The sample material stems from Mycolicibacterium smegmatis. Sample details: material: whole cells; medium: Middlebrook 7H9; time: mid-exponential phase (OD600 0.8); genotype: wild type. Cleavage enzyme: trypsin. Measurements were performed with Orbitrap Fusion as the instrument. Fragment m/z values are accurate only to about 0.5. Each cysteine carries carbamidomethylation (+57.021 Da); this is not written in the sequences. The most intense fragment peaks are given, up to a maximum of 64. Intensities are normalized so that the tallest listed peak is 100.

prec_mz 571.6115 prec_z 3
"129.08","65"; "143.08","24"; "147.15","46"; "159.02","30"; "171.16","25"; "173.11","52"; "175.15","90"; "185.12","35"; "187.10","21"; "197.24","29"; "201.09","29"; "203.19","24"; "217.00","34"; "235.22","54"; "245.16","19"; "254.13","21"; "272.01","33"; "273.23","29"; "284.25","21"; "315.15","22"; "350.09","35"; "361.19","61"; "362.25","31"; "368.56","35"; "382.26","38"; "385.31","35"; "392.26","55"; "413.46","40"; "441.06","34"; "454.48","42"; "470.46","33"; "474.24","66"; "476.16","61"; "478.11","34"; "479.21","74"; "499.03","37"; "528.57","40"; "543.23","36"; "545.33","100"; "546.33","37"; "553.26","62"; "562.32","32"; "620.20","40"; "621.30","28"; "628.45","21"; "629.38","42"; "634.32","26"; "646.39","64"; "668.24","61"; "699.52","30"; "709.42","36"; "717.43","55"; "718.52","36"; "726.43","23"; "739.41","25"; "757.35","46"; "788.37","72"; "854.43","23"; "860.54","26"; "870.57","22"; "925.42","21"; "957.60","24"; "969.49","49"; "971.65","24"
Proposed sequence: TDPHTSSQAAATAIADR (prob. 99%)
Modified residues: none | Calculated monoisotopic mass: 1711.8125 Da | Precursor error: +0.1 ppm | Share of listed intensity explained: 28% | Backbone bonds with an ion: 9 of 16 | Protein match: Purine nucleoside phosphorylase (MSMEG_1701, A0QT39) | Protein positions: 2-18 | Protein's organism: Mycolicibacterium smegmatis
Peaks accounted for: 175.15 [y(1)] | 361.19 [y(3)] | 474.24 [y(4)] | 499.03 [b(10)++] | 545.33 [y(5)] | 546.33 [y(5) isotope] | 620.20 [b(13)++] | 628.45 [y(6)-H2O] | 646.39 [y(6)] | 717.43 [y(7)] | 726.43 [b(7)] | 788.37 [y(8)] | 854.43 [b(8)] | 925.42 [b(9)]